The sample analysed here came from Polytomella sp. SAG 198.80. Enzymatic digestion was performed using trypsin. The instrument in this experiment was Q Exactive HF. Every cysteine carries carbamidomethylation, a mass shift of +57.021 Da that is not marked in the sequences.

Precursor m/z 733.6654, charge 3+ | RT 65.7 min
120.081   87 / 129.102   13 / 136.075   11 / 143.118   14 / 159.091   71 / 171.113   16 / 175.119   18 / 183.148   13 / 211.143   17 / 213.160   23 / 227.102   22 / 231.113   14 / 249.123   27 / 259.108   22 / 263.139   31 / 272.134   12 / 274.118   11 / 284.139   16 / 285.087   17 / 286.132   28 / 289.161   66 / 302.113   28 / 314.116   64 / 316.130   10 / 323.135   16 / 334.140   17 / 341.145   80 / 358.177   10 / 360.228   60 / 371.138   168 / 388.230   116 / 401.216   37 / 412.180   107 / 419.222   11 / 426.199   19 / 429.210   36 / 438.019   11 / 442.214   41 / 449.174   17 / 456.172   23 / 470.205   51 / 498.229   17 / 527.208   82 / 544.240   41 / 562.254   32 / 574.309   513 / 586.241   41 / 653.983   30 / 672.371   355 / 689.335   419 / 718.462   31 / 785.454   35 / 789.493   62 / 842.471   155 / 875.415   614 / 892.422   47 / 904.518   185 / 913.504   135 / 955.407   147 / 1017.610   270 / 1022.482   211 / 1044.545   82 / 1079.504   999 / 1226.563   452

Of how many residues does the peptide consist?
Its length is 19 residues.

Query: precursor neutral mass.
Subtract 1.00728 from the m/z and multiply the result by 3: 2197.974 Da.

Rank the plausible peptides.
EFGIDPENAFGFWDWVGGR (prob. 0.99)

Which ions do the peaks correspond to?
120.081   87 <imm. F> / 129.102   13 <n/a> / 136.075   11 <n/a> / 143.118   14 <internal GI-CO> / 159.091   71 <imm. W> / 171.113   16 <internal GI> / 175.119   18 <y1> / 183.148   13 <n/a> / 211.143   17 <n/a> / 213.160   23 <n/a> / 227.102   22 <internal PE> / 231.113   14 <n/a> / 249.123   27 <a2> / 259.108   22 <b2-H2O> / 263.139   31 <n/a> / 272.134   12 <y3-NH3> / 274.118   11 <internal WD-CO> / 284.139   16 <n/a> / 285.087   17 <n/a> / 286.132   28 <n/a> / 289.161   66 <y3> / 302.113   28 <internal WD> / 314.116   64 <n/a> / 316.130   10 <b3-H2O> / 323.135   16 <internal PEN-H2O> / 334.140   17 <b3> / 341.145   80 <internal PEN> / 358.177   10 <n/a> / 360.228   60 <n/a> / 371.138   168 <n/a> / 388.230   116 <y4> / 401.216   37 <n/a> / 412.180   107 <internal PENA> / 419.222   11 <n/a> / 426.199   19 <n/a> / 429.210   36 <b4-H2O> / 438.019   11 <n/a> / 442.214   41 <n/a> / 449.174   17 <n/a> / 456.172   23 <internal DPEN> / 470.205   51 <n/a> / 498.229   17 <n/a> / 527.208   82 <n/a> / 544.240   41 <b5-H2O> / 562.254   32 <b5> / 574.309   513 <y5> / 586.241   41 <n/a> / 653.983   30 <n/a> / 672.371   355 <n/a> / 689.335   419 <y6> / 718.462   31 <n/a> / 785.454   35 <n/a> / 789.493   62 <n/a> / 842.471   155 <n/a> / 875.415   614 <y7> / 892.422   47 <n/a> / 904.518   185 <n/a> / 913.504   135 <n/a> / 955.407   147 <b9-H2O> / 1017.610   270 <n/a> / 1022.482   211 <y8> / 1044.545   82 <n/a> / 1079.504   999 <y9> / 1226.563   452 <y10>

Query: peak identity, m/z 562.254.
Peak at m/z 562.254, assigned b5: the first 5 residues (EFGID), charge 1+.

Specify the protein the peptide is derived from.
Glucose-6-phosphate isomerase (PPAR00522_LOCUS15570, A0A7S0YIS7, Polytomella parva), residues 320 to 338; it is shared, with other genes numbering 1.

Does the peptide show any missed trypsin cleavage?
No, none.